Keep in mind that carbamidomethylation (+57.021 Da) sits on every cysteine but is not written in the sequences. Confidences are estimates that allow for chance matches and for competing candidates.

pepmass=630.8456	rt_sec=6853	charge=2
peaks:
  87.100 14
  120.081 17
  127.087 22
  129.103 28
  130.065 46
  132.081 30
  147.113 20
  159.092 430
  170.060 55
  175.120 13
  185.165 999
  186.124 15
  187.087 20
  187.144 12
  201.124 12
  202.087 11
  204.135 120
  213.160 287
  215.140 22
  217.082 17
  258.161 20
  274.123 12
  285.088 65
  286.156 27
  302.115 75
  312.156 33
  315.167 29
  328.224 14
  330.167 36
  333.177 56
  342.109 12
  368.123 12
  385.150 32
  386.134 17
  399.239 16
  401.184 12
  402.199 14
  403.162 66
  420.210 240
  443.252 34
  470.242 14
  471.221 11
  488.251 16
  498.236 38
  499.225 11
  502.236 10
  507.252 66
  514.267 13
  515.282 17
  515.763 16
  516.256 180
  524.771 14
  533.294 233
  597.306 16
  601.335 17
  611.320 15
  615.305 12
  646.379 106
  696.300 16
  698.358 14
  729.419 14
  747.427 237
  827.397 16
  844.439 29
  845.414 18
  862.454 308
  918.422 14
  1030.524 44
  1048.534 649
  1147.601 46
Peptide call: LVWDTILSEGK
Certainty: 99%
Mass error: +0.4 ppm; Matched intensity: 84%; Precursor neutral mass: 1259.677 Da; Residues whose order the peaks leave open: none
Explained peaks:
147.113,y1+
204.135,y2+
333.177,y3+
420.210,y4+
533.294,y5+
646.379,y6+
747.427,y7+
862.454,y8+
1048.534,y9+
524.771,y9++
1147.601,y10+
213.160,b2+
399.239,b3+
514.267,b4+
129.103,y1-H2O+
186.124,y2-H2O+
315.167,y3-H2O+
402.199,y4-H2O+
515.282,y5-H2O+
729.419,y7-H2O+
844.439,y8-H2O+
1030.524,y9-H2O+
515.763,y9-H2O++
597.306,b5-H2O+
185.165,a2+
187.144,TI-CO internal
201.124,LS internal
215.140,TI internal
217.082,DT internal
258.161,VW-CO internal
286.156,VW internal
302.115,WD internal
312.156,DTI-H2O internal
328.224,TIL internal
330.167,DTI internal
385.150,WDT-H2O internal
401.184,VWD internal
403.162,WDT internal
443.252,DTIL internal
159.092,immonium W

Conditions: Protease: trypsin. Analysis was carried out on Q Exactive.